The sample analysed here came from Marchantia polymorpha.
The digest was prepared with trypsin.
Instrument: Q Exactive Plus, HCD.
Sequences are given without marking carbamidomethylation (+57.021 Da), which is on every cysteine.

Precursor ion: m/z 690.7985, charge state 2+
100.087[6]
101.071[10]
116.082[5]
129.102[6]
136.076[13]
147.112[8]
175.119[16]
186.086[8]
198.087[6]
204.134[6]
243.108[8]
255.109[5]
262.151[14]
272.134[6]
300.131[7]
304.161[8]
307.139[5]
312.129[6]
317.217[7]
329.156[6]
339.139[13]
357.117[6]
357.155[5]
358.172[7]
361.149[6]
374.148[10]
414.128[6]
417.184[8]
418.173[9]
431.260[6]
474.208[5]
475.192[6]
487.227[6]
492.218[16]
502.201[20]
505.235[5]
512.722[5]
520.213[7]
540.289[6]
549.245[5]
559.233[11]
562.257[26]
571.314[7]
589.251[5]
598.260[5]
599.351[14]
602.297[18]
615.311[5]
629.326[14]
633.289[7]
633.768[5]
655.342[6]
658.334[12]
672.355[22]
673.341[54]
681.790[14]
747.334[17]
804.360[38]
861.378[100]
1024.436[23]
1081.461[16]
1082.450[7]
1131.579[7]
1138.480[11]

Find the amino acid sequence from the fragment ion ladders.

The precursor m/z of 690.7985 at charge 2+ translates to a neutral mass of 1379.582 Da.

y series, read from the C-terminus, starting from water plus a proton (19.018):
y1 175.119: +156.101 = R
y2 262.151: +87.032 = S
y? 505.235: +243.084 = a gap consistent with D + Q, or E + N, or G + W
y? 562.257: +57.022 = G
y? 633.289: +71.032 = A
y? 747.334: +114.045 = tentatively N, or G + G
y? 804.360: +57.026 = G
y? 861.378: +57.018 = G
y? 1024.436: +163.058 = Y
y? 1081.461: +57.025 = G
y? 1138.480: +57.019 = G
How far from the last y ion to MH+? 242.11 = a gap consistent with E + L/I, or N + Q

For the b series, read from the N-terminus and start from a proton (1.007):
b? 186.086: +185.079 = a gap consistent with A + N, or G + Q
b? 243.108: +57.022 = G
b? 300.131: +57.023 = G
b? 357.155: +57.024 = G
b? 520.213: +163.058 = Y

Sequence with mass gaps: {185.079}GGGYGG{114.045}AG{243.084}SR.

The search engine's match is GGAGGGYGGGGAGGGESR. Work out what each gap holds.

GGA accounts for the 185.079 gap (calc. 185.080).
GG accounts for the 114.045 gap (calc. 114.043).
GGE accounts for the 243.084 gap (calc. 243.086).
Whole peptide: calculated 1379.581 Da, measured 1379.582.

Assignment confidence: firm, 99%
Interpreted peaks: immonium Y = 136.076, y1 = 175.119, b3 = 186.086, b4 = 243.108, y2 = 262.151, a5 = 272.134, b5 = 300.131, a6 = 329.156, b6-H2O = 339.139, b6 = 357.155, y5-H2O = 487.227, a7 = 492.218, b7-H2O = 502.201, y5 = 505.235, y12 2+ = 512.722, b7 = 520.213, b8-H2O = 559.233, y6 = 562.257, y15-H2O 2+ = 589.251, y15 2+ = 598.260, y7 = 633.289, y16 2+ = 633.768, precursor-H2O 2+ = 681.790, y9 = 747.334, y10 = 804.360, y11 = 861.378, y12 = 1024.436, y13 = 1081.461, y14 = 1138.480